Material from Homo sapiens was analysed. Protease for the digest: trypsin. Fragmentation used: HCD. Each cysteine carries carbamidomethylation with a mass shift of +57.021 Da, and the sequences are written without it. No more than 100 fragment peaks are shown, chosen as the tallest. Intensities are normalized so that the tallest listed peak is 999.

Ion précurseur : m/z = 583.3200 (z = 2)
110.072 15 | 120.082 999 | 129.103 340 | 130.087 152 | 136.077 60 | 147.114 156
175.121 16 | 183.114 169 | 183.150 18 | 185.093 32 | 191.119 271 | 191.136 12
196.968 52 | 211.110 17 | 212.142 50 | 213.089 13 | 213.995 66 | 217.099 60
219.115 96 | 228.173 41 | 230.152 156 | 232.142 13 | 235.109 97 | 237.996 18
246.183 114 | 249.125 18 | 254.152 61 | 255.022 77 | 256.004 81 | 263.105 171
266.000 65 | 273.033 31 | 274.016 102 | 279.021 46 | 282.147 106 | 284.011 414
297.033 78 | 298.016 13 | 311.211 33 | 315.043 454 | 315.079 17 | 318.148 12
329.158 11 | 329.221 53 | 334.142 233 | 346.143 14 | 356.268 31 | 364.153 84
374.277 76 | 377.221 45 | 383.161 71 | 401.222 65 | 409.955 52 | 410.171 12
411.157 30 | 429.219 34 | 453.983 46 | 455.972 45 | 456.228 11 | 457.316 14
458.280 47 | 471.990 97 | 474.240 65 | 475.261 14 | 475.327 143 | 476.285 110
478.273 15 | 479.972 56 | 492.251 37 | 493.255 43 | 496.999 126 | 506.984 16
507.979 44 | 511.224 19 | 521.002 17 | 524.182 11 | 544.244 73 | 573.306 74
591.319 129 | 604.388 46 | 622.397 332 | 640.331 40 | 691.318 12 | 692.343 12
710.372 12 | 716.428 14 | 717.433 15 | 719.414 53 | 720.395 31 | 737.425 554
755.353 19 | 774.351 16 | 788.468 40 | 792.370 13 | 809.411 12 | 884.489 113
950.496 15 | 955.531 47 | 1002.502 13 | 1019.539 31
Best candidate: (-17.03)-QVAFDFTKVK, 99%
Chemical formula: C56H84N12O15
Precursor mass error: +6.5 ppm
Matched intensity: 63%
Species: Homo sapiens
Precursor neutral mass: 1164.625 Da
Residues whose order the peaks leave open: Q1-V2
Assigned peaks:
* 120.082 = F immonium
* 737.425 = y6
* 129.103 = y1-H2O
* 622.397 = y5
* 191.119 = int(AF-CO)
* 334.142 = int(AFD)
* 263.105 = int(FD)
* 183.114 = a2
* 230.152 = int(TK)
* 147.114 = y1
* 130.087 = y1-NH3
* 475.327 = y4
* 246.183 = y2
* 884.489 = y7
* 282.147 = b3
* 235.109 = int(FD-CO)
* 219.115 = int(AF)
* 364.153 = int(DFT)
* 374.277 = y3
* 544.244 = b5
* 401.222 = a4
* 254.152 = a3
* 329.221 = int(TKV)
* 719.414 = y6-H2O
* 212.142 = int(TK-H2O)
* 955.531 = y8
* 604.388 = y5-H2O
* 377.221 = int(FTK)
* 228.173 = y2-H2O
* 492.251 = int(DFTK)
* 429.219 = b4
* 311.211 = int(TKV-H2O)
* 356.268 = y3-H2O
* 720.395 = y6-NH3
* 1019.539 = b9
* 511.224 = int(FDFT)
* 249.125 = int(FT)
* 211.110 = b2
* 774.351 = b7-H2O
* 478.273 = y8++
* 346.143 = int(DFT-H2O)
* 457.316 = y4-H2O
* 1002.502 = b9-NH3
* 792.370 = b7
* 410.171 = int(FDF)
* 691.318 = b6